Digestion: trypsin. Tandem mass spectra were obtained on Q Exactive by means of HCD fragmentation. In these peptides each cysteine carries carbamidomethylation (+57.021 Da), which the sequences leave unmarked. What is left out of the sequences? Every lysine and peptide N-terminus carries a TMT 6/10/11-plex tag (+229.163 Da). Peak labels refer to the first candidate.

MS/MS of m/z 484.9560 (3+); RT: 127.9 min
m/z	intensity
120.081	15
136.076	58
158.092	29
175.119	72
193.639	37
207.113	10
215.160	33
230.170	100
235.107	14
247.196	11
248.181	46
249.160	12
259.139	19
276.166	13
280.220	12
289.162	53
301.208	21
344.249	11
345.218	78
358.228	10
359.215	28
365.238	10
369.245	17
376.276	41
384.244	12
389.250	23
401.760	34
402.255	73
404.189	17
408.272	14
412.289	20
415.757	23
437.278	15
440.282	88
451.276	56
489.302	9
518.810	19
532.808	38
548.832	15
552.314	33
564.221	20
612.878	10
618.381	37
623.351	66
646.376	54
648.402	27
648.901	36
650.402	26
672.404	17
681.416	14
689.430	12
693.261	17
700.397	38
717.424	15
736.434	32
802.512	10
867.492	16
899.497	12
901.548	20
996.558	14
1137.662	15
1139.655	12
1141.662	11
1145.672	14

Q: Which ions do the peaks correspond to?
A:
- immonium Y, 136.076
- y1-NH3, 158.092
- y1, 175.119
- b1++, 193.639
- internal AY-CO, 207.113
- tag ion, 230.170
- internal AY, 235.107
- y2-NH3, 259.139
- y2, 276.166
- b4++, 359.215
- y3, 389.250
- b5++, 415.757
- b2-NH3, 440.282
- b6++, 451.276
- b7++, 532.808
- y4, 552.314
- y5, 623.351
- a4, 689.430
- b4-NH3, 700.397
- b4, 717.424
- y6, 736.434
- y7, 899.497
- b6, 901.548
- y8, 996.558

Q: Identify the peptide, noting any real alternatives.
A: RAPYIAYLTR
Est. probability: 0.99

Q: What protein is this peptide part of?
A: GTPase-activating protein and VPS9 domain-containing protein 1 (GAPVD1, Q14C86), residues 1210 to 1219.

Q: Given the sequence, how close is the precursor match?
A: theoretical_mz=484.9557; error=+0.7 ppm.

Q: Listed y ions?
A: y1, y2, y3, y4, y5, y6, y7 and y8.

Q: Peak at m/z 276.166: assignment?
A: That's y2 at m/z 276.166, in other words the last 2 residues (TR), charge 1+.